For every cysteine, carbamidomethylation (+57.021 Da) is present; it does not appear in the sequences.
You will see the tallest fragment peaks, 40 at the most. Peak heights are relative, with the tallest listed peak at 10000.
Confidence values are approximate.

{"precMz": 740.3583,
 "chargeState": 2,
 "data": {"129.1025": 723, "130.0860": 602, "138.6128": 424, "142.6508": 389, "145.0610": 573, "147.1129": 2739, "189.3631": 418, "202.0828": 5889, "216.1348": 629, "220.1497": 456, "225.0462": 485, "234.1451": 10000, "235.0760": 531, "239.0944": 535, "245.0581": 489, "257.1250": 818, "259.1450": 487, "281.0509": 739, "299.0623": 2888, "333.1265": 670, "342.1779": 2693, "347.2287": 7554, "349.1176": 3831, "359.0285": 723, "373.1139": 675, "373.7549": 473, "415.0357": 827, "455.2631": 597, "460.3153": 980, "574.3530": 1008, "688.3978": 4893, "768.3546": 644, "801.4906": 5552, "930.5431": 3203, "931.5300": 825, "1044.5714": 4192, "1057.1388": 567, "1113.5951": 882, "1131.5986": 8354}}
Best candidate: SGGM(+15.99)SNELNNIISK
Posterior probability: 99%
Not ruled out: -
Mods: oxidation on M4
Formula: C59H102N18O24S
Calculated mass: 1478.7035 Da
Precursor error: -1.0 ppm
Explained intensity: 79%
Cleavages seen: 11 of 13
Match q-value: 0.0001
Observed mass: 1478.702 Da
Identified fragments:
- y2, 234.1451
- y10, 1131.5986
- y3, 347.2287
- b3, 202.0828
- y7, 801.4906
- y6, 688.3978
- y9, 1044.5714
- b4, 349.1176
- y1, 147.1129
- internal-LNN, 342.1779
- y5, 574.3530
- y4, 460.3153
- y10-H2O, 1113.5951
- y1-H2O, 129.1025
- y2-H2O, 216.1348
- y1-NH3, 130.0860
- internal-LNNI, 455.2631
- b2, 145.0610
- internal-M(+15.99)S, 235.0760

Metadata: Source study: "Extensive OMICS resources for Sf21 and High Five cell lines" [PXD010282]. The study's record names Spodoptera frugiperda and Trichoplusia ni. Sample conditions: strain: High Five; material: cells; extract: tryptic peptides, high pH reversed-phase prefractionated; method: MaxQuant Andromeda peak list, HCD FTMS. Cleavage enzyme: trypsin. Processing: isotope clusters collapsed and converted to charge 1; other peaks left as measured.